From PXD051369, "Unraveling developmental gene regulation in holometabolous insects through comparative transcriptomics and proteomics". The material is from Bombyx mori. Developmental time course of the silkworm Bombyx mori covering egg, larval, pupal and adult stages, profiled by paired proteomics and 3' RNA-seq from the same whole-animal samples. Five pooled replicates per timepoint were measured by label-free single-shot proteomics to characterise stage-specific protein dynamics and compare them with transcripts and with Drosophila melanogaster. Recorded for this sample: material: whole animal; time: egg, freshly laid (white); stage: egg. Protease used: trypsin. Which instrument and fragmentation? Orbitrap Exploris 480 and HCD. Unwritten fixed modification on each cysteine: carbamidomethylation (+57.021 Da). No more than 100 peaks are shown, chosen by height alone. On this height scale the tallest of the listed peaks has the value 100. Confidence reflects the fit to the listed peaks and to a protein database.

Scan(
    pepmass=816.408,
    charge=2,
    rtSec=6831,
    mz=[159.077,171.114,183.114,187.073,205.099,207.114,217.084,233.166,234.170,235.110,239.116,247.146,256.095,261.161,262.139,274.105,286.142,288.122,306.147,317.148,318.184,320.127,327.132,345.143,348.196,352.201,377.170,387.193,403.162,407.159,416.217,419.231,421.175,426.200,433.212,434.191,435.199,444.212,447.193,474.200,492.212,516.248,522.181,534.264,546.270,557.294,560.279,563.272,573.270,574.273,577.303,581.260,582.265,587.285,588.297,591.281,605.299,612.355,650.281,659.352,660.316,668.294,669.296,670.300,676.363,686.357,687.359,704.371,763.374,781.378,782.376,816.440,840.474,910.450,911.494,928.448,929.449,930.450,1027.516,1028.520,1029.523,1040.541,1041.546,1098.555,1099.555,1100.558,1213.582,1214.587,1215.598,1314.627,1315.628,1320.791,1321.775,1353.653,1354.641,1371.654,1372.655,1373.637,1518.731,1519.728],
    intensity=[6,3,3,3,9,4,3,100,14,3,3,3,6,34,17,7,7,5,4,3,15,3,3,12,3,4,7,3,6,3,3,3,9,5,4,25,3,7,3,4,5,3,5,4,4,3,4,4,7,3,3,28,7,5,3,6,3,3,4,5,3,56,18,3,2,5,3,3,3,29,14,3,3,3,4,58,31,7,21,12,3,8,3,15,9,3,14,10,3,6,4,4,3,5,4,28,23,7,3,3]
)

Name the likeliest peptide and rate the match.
{"LFGTDAVFLSFGDDK": 0.99}

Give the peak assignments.
159.077 = GT internal, 171.114 = AV internal, 187.073 = DA internal, 205.099 = FG internal, 207.114 = SF-CO internal, 217.084 = TD internal, 233.166 = a2, 234.170 = a2 isotope, 235.110 = SF internal, 247.146 = VF internal, 256.095 = GTD-H2O internal, 261.161 = b2, 262.139 = y2, 274.105 = GTD internal, 286.142 = DAV internal, 288.122 = TDA internal, 306.147 = FGT internal, 318.184 = b3, 320.127 = FGD internal, 345.143 = GTDA internal, 348.196 = FLS internal, 377.170 = y3, 387.193 = TDAV internal, 407.159 = SFGD internal, 419.231 = b4, 421.175 = FGTD internal, 433.212 = DAVF internal, 434.191 = y4, 435.199 = y4 isotope, 516.248 = b5-H2O, 534.264 = b5, 577.303 = a6, 581.260 = y5, 582.265 = y5 isotope, 587.285 = b6-H2O, 605.299 = b6, 650.281 = y6-H2O, 668.294 = y6, 669.296 = y6 isotope, 670.300 = y6 2nd isotope, 686.357 = b7-H2O, 687.359 = b7-H2O isotope, 704.371 = b7, 763.374 = y7-H2O, 781.378 = y7, 782.376 = y7 isotope, 928.448 = y8, 929.449 = y8 isotope, 930.450 = y8 2nd isotope, 1027.516 = y9, 1028.520 = y9 isotope, 1029.523 = y9 2nd isotope, 1098.555 = y10, 1099.555 = y10 isotope, 1100.558 = y10 2nd isotope, 1213.582 = y11, 1214.587 = y11 isotope, 1215.598 = y11 2nd isotope, 1314.627 = y12, 1315.628 = y12 isotope, 1353.653 = y13-H2O, 1371.654 = y13, 1372.655 = y13 isotope, 1518.731 = y14, 1519.728 = y14 isotope